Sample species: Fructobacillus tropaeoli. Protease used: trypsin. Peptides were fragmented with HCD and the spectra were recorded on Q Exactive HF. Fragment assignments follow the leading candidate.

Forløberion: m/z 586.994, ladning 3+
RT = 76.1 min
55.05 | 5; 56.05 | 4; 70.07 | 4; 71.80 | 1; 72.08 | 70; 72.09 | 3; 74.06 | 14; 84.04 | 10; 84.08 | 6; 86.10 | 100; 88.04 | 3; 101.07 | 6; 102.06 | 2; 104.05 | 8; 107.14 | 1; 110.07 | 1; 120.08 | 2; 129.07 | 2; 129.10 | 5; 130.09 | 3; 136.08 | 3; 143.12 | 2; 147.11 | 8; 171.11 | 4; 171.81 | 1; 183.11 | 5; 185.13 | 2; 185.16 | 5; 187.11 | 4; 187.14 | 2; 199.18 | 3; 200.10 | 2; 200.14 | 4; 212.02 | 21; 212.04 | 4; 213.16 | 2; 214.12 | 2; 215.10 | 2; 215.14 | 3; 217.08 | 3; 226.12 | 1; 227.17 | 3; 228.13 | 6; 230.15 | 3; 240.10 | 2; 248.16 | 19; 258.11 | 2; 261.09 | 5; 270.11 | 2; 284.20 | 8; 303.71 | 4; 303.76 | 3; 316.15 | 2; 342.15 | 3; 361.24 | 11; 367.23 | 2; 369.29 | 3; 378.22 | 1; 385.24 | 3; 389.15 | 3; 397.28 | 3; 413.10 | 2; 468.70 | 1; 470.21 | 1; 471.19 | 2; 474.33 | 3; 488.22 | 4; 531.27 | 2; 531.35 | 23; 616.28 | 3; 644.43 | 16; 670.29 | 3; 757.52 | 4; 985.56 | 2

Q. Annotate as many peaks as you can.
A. 86.10 is imm. L/I, 72.08 is imm. V, 531.35 is y5, 248.16 is y2, 644.43 is y6, 74.06 is y1++, 361.24 is y3, 84.04 is imm. E-H2O, 284.20 is int(LLG), 147.11 is y1, 104.05 is imm. M, 84.08 is imm. K-NH3, 228.13 is b2, 101.07 is a1, 129.10 is y1-H2O, 261.09 is int(ME), 185.16 is int(VL-CO), 757.52 is y7, 488.22 is b4, 187.11 is int(DV-CO), 171.11 is int(LG), 200.14 is a2, 215.14 is int(LT), 217.08 is int(TD), 397.28 is int(LLGI), 88.04 is imm. D, 199.18 is int(LL-CO), 230.15 is y2-H2O, 385.24 is int(GILT), 616.28 is b5, 342.15 is b3-NH3, 389.15 is int(MEQ), 670.29 is b6-NH3, 130.09 is y1-NH3, 474.33 is y4, 227.17 is int(LL), 213.16 is int(VL), 215.10 is int(DV), 102.06 is imm. E, 471.19 is b4-NH3, 143.12 is int(LG-CO), 316.15 is int(TDV), 187.14 is int(LT-CO), 240.10 is int(EQ-H2O), 200.10 is int(QA), 258.11 is int(EQ), 470.21 is b4-H2O

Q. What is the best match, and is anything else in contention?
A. QVMEQATDVLLGILTK
Match probability: 0.99

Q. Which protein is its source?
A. Peptidase T (pepT, A0ABN9YQ02), residues 393 to 408.

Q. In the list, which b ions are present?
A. b2, b4 and b5.